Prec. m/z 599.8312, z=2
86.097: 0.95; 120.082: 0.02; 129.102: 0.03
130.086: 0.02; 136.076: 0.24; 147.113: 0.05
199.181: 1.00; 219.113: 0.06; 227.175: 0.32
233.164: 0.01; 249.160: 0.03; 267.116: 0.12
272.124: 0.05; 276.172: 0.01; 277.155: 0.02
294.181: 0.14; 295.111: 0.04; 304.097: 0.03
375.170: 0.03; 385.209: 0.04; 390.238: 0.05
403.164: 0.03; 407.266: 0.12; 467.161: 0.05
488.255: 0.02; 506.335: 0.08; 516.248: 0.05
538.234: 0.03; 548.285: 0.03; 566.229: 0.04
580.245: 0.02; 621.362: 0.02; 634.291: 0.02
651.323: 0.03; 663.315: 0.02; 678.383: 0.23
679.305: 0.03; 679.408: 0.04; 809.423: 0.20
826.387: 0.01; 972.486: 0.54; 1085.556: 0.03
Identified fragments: 86.097 is immonium L/I, 120.082 is immonium F, 129.102 is y1-H2O, 130.086 is y1-NH3, 136.076 is immonium Y, 147.113 is y1, 199.181 is a2, 227.175 is b2, 267.116 is internal YM-CO, 272.124 is internal GDV, 276.172 is y2-H2O, 277.155 is y2-NH3, 294.181 is y2, 295.111 is internal YM, 304.097 is internal MGD, 385.209 is internal GDVL, 390.238 is b3, 403.164 is internal MGDV, 407.266 is y3, 467.161 is internal YMGD, 506.335 is y4, 621.362 is y5, 678.383 is y6, 809.423 is y7, 972.486 is y8
Match: LIYMGDVLFK, probability 99%
Formula: C58H91N11O14S
Calculated monoisotopic mass: 1197.6468 Da
Matched intensity: 90%
Cleavages seen: 8 of 9
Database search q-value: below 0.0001
Organism: Photorhabdus laumondii
Observed mass: 1197.648 Da

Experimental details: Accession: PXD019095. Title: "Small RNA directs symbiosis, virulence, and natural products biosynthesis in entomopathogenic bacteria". Species sampled: Photorhabdus laumondii. Digestion: trypsin. Recorded on Q Exactive.